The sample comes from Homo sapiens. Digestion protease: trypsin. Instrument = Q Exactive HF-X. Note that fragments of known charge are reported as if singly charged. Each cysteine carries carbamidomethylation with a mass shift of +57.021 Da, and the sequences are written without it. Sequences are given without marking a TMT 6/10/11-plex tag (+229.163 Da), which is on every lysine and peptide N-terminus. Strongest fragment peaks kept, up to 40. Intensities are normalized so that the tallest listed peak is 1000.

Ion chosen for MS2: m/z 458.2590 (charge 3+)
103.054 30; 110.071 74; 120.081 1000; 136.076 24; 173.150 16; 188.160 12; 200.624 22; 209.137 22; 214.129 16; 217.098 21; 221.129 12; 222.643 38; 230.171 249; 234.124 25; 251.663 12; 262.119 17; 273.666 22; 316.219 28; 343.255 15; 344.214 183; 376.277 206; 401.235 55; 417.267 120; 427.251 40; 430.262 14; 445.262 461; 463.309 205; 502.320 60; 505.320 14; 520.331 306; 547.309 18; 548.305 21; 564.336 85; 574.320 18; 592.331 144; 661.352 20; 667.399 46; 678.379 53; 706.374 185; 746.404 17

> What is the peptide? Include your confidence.
NTFNFGSK - near certain, 99%

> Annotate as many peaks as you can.
imm(F) = 120.081, intact tag = 230.171, int(FN-CO) = 234.124, y3-H2O++ = 251.663, int(FN) = 262.119, a1 = 316.219, b1 = 344.214, y1 = 376.277, a2 = 417.267, b2-H2O = 427.251, b2 = 445.262, y2 = 463.309, y3-H2O = 502.320, y3 = 520.331, a3 = 564.336, b3-H2O = 574.320, b3 = 592.331, y4 = 667.399, a4 = 678.379, b4 = 706.374

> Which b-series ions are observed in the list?
b1, b2, b3 and b4.